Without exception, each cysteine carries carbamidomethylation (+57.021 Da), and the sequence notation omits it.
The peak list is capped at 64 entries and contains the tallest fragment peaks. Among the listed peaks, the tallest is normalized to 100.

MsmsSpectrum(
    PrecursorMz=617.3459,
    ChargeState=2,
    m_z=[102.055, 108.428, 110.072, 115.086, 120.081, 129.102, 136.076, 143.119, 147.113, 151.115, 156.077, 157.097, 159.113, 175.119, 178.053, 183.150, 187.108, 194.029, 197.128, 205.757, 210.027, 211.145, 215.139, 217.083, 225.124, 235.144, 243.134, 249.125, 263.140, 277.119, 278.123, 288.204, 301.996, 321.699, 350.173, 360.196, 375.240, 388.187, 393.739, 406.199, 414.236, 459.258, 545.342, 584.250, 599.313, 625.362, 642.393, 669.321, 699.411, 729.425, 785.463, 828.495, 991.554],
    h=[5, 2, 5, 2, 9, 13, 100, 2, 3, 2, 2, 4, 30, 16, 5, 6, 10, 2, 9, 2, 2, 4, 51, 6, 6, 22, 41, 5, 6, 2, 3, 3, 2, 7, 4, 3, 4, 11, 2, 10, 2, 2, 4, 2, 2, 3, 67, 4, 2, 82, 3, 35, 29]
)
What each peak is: 175.119 [y1], 288.204 [y2], 375.240 [y3], 545.342 [y5], 642.393 [y6], 321.699 [y6^2+], 729.425 [y7], 828.495 [y8], 991.554 [y9], 243.134 [b2], 406.199 [b3], 625.362 [y6-NH3], 225.124 [b2-H2O], 388.187 [b3-H2O], 102.055 [a1], 215.139 [a2], 159.113 [internal VS-CO], 187.108 [internal VS], 235.144 [internal YV-CO], 263.140 [internal YV], 350.173 [internal YVS], 136.076 [imm Y]
Proposed sequence: ELYVSPGLSLR [99%]
Modifications: none
Molecular formula: C56H92N14O17
Monoisotopic mass: 1232.6765 Da
Measured neutral mass: 1232.677 Da

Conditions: Digested with trypsin. Data acquired on Orbitrap Fusion. The peak lists were processed by MaxQuant, which moves fragments of known charge to their 1+ m/z.